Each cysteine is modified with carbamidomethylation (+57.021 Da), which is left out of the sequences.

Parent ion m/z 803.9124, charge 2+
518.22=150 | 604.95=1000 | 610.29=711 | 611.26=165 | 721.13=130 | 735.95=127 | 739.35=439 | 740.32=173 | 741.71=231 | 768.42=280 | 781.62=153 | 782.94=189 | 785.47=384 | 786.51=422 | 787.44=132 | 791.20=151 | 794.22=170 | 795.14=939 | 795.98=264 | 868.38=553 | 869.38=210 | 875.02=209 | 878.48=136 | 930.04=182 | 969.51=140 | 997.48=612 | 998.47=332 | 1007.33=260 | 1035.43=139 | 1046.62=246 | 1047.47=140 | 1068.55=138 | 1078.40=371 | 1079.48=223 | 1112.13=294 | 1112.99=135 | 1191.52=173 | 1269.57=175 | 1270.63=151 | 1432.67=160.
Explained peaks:
ion	m/z
y5	610.29
y7	868.38
y10²⁺	604.95
y13²⁺	768.42
b9	997.48
b10	1068.55
b12	1269.57
b13	1432.67
y9-NH3	1078.40
y10-NH3	1191.52
a9	969.51
b7 or y6	739.35
precursor-H2O²⁺	795.14
y5 isotope	611.26
y7 isotope	869.38
b9 isotope	998.47
y9-NH3 isotope	1079.48
b12 isotope	1270.63
Top hit: AVVEIAREEASNYR
Posterior probability: 99%
Modifications: none | Monoisotopic mass: 1605.8111 Da | Error: -0.5 ppm | Bonds covered: 7 of 13 | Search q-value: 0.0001 | Residues the ladder does not order: V2-E4, I5-R7, S11-N12

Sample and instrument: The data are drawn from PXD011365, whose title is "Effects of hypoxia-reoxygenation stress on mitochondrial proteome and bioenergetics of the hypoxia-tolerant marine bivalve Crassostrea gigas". Species of origin: Magallana gigas. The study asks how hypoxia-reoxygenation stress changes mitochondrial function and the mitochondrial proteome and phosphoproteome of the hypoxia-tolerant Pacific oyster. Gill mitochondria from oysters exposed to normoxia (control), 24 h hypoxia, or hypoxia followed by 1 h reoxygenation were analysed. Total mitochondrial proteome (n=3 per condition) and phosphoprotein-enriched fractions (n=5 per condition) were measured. Sample conditions: material: gill mitochondria; extract: phosphoprotein-enriched mitochondrial proteins. Digest: trypsin. Fragment masses are of low resolution, good to about 0.5 m/z.